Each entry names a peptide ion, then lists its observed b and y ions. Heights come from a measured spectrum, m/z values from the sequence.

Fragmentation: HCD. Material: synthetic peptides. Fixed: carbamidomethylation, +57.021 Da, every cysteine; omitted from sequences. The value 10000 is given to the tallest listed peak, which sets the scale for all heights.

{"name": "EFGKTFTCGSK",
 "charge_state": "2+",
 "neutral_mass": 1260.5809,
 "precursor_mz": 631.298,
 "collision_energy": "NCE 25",
 "data": {"147.1128": [1000, "y1"], "234.1448": [500, "y2"], "277.1183": [1200, "b2"], "291.1663": [1100, "y3"], "334.1397": [300, "b3"], "451.1969": [1100, "y4"], "462.2347": [600, "b4"], "464.7315": [800, "y8²⁺"], "493.2422": [6001, "y9²⁺"], "552.2446": [2200, "y5"], "563.2824": [700, "b5"], "566.7764": [6099, "y10²⁺"], "699.3130": [3401, "y6"], "710.3508": [300, "b6"], "800.3607": [10000, "y7"], "811.3985": [200, "b7"], "928.4557": [900, "y8"], "971.4291": [200, "b8"], "985.4772": [4500, "y9"], "1028.4506": [200, "b9"], "1115.4827": [600, "b10"]}}

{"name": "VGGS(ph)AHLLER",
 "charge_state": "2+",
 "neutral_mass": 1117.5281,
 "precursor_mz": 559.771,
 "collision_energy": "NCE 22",
 "data": {"157.0972": [500, "b2"], "175.1190": [2200, "y1"], "214.1186": [300, "b3"], "304.1616": [2200, "y2"], "334.1979": [300, "y5²⁺"], "381.1170": [500, "b4"], "417.2456": [3301, "y3"], "453.2157": [300, "y7²⁺"], "481.7264": [2400, "y8²⁺"], "510.2371": [10000, "y9²⁺"], "530.3297": [3201, "y4"], "589.2130": [1400, "b6"], "667.3886": [3799, "y5"], "702.2971": [1500, "b7"], "738.4257": [1801, "y6"], "815.3811": [1000, "b8"], "944.4237": [1700, "b9"], "1019.4670": [500, "y9"]}}

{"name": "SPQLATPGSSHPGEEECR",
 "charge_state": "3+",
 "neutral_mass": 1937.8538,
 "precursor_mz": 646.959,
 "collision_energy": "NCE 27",
 "data": {"185.0921": [1100, "b2"], "313.1506": [1300, "b3"], "335.1496": [500, "y2"], "426.2347": [1899, "b4"], "438.6794": [1300, "y7²⁺"], "497.2718": [1300, "b5"], "507.2089": [200, "y8²⁺"], "532.2620": [500, "b11²⁺"], "550.7249": [100, "y9²⁺"], "593.2348": [200, "y4"], "594.2409": [200, "y10²⁺"], "598.3195": [800, "b6"], "622.7516": [600, "y11²⁺"], "671.2780": [10000, "y12²⁺"], "721.8019": [5601, "y13²⁺"], "757.3204": [7598, "y14²⁺"], "779.2988": [200, "y6"], "813.8625": [4399, "y15²⁺"], "876.3516": [2800, "y7"], "877.8918": [1700, "y16²⁺"], "926.4578": [100, "b10"], "1013.4105": [200, "y8"], "1063.5167": [200, "b11"], "1244.4961": [100, "y11"], "1341.5488": [300, "y12"]}}

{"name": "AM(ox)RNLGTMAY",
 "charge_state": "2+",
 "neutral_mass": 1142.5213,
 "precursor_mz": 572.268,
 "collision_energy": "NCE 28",
 "data": {"182.0812": [10000, "y1"], "253.1183": [3601, "y2"], "380.6922": [1000, "b7²⁺"], "384.1588": [300, "y3"], "446.2124": [1100, "b8²⁺"], "481.7310": [1100, "b9²⁺"], "489.2238": [400, "b4"], "602.3079": [800, "b5"], "659.3293": [600, "b6"], "760.3770": [4199, "b7"], "891.4175": [5400, "b8"], "925.4560": [300, "y8"], "962.4547": [3601, "b9"]}}

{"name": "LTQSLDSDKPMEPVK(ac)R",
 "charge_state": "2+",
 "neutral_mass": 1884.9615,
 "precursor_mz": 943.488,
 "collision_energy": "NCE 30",
 "data": {"175.1190": [1500, "y1"], "215.1390": [400, "b2"], "430.2296": [1200, "b4"], "541.3456": [5698, "y4"], "614.8214": [400, "y10²⁺"], "658.3406": [500, "b6"], "670.3882": [1000, "y5"], "672.3348": [300, "y11²⁺"], "772.3929": [1400, "y13²⁺"], "801.4287": [300, "y6"], "836.4222": [1300, "y14²⁺"], "860.3996": [800, "b8"], "886.9460": [500, "y15²⁺"], "898.4815": [10000, "y7"], "988.4946": [400, "b9"], "1026.5764": [3301, "y8"], "1141.6034": [900, "y9"], "1228.6354": [2100, "y10"], "1343.6624": [1899, "y11"], "1345.6304": [800, "b12"], "1456.7465": [400, "y12"]}}